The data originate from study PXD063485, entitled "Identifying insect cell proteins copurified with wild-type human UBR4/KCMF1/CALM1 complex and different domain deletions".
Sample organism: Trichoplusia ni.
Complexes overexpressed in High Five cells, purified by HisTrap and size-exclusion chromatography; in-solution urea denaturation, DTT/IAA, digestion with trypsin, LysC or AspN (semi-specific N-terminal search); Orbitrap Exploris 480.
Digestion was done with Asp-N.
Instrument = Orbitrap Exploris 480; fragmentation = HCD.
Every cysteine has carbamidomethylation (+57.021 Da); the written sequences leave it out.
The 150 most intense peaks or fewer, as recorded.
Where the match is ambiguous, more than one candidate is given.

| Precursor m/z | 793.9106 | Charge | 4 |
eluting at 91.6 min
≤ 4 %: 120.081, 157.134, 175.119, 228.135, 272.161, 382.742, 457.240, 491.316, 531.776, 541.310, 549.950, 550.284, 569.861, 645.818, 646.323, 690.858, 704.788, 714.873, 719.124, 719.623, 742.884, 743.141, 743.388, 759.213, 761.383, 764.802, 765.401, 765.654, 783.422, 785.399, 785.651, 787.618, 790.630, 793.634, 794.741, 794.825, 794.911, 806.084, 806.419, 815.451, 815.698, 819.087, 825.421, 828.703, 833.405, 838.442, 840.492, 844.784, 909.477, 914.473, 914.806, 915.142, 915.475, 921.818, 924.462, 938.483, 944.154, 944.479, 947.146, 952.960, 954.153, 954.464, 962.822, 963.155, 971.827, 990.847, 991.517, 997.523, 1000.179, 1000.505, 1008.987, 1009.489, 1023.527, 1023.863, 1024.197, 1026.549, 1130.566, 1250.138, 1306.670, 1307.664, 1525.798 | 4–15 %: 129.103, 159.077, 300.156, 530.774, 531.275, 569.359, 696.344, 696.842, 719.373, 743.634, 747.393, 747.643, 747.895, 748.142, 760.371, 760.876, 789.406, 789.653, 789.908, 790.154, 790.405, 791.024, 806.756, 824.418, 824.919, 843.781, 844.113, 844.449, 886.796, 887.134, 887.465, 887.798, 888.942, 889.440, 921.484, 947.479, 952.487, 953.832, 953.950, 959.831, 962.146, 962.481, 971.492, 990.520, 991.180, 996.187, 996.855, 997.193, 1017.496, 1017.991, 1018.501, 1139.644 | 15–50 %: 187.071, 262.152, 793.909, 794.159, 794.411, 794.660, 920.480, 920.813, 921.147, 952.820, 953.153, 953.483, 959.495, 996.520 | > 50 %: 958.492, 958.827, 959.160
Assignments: 175.12 y1 +R; 262.15 y2 +S; 833.41 y7; 530.77 y9²⁺ +AR; 645.82 y11²⁺ +TE; 696.34 y12²⁺ +T; 760.37 y13²⁺ +Q; 824.42 y14²⁺ +K; 549.95 y14³⁺; 888.94 y15²⁺ +E; 1017.50 y17²⁺ +QE; 1130.57 y19²⁺ +LI; 806.08 y20³⁺ +R; 843.78 y21³⁺ +I; 886.80 y22³⁺ +E; 920.48 y23³⁺ +T; 958.49 y24³⁺ +N; 719.12 y24⁴⁺; 996.19 y25³⁺ +I; 747.39 y25⁴⁺; 187.07 b2 +DA; 300.16 b3 +I; 457.24 b8²⁺; 1026.55 b9 +L; 1139.64 b10 +I; 1525.80 b13 +QEE; 1000.18 b26³⁺; 971.49 y8-H2O; 1008.99 y17-NH3²⁺; 159.08 a2; 272.16 a3; 789.41 precursor-H2O⁴⁺; 789.65 precursor-NH3⁴⁺; 793.91 precursor⁴⁺; 228.14 internal IN; 531.28 y9²⁺+i; 531.78 y9²⁺+2i; 550.28 y14³⁺+i; 646.32 y11²⁺+i; 696.84 y12²⁺+i; 719.37 y24⁴⁺+i; 719.62 y24⁴⁺+2i; 747.64 y25⁴⁺+i; 747.90 y25⁴⁺+2i; 748.14 y25⁴⁺+3i; 760.88 y13²⁺+i; 761.38 y13²⁺+2i; 789.91 precursor-NH3⁴⁺+i; 790.15 precursor-NH3⁴⁺+2i; 790.41 precursor-NH3⁴⁺+3i; 794.16 precursor⁴⁺+i; 794.41 precursor⁴⁺+2i; 794.66 precursor⁴⁺+3i; 806.42 y20³⁺+i; 806.76 y20³⁺+2i; 824.92 y14²⁺+i; 825.42 y14²⁺+2i; 844.11 y21³⁺+i; 844.45 y21³⁺+2i; 844.78 y21³⁺+3i; 887.13 y22³⁺+i; 887.47 y22³⁺+2i; 887.80 y22³⁺+3i; 889.44 y15²⁺+i; 920.81 y23³⁺+i; 921.15 y23³⁺+2i; 921.48 y23³⁺+3i; 958.83 y24³⁺+i; 959.16 y24³⁺+2i; 959.50 y24³⁺+3i; 996.52 y25³⁺+i; 996.86 y25³⁺+2i; 997.19 y25³⁺+3i; 1000.51 b26³⁺+i; 1009.49 y17-NH3²⁺+i; 1017.99 y17²⁺+i; 1018.50 y17²⁺+2i
Possible identities:
1) DAINTEIRLIQEEKQTTEARAEELESR (almost certain)
PTMs: none; Monoisotopic mass: 3171.6008 Da; Backbone bonds with an ion: 18 of 26; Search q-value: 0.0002; Organism: Trichoplusia ni; Stretches of unproven order: D1-A2, Q11-E12, T17-E18, A19-R20, A21-E25